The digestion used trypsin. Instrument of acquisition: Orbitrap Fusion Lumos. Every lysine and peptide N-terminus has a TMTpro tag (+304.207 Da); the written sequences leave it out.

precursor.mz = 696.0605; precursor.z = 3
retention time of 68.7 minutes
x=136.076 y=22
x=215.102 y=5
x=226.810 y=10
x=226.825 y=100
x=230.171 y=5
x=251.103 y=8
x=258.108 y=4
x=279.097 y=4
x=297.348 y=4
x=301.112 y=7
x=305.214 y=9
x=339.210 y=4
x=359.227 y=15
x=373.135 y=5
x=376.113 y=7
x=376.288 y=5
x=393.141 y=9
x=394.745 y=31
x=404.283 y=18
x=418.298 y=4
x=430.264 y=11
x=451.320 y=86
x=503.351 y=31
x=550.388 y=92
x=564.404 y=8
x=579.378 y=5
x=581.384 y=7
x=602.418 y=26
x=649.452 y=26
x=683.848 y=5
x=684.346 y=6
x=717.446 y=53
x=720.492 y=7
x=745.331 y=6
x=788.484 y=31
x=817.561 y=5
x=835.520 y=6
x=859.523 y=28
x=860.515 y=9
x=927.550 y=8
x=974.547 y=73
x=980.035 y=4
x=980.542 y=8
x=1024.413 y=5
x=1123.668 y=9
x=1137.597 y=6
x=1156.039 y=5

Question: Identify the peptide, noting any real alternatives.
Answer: VVVDAADYNDAVVK
Assignment confidence: very high, 99%

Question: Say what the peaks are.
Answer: 550.388: y2, 451.320: y1, 974.547: b7, 717.446: b4, 788.484: b5, 503.351: b2, 859.523: b6, 602.418: b3, 649.452: y3, 136.076: Imm-Y, 404.283: b1, 305.214: cleaved tag, 393.141: internal DYN, 251.103: internal DY-CO, 301.112: internal NDA, 720.492: y4, 835.520: y5, 376.288: a1, 373.135: internal DAAD, 215.102: internal VD, 279.097: internal DY, 258.108: internal DAA

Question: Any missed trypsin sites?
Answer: It has none.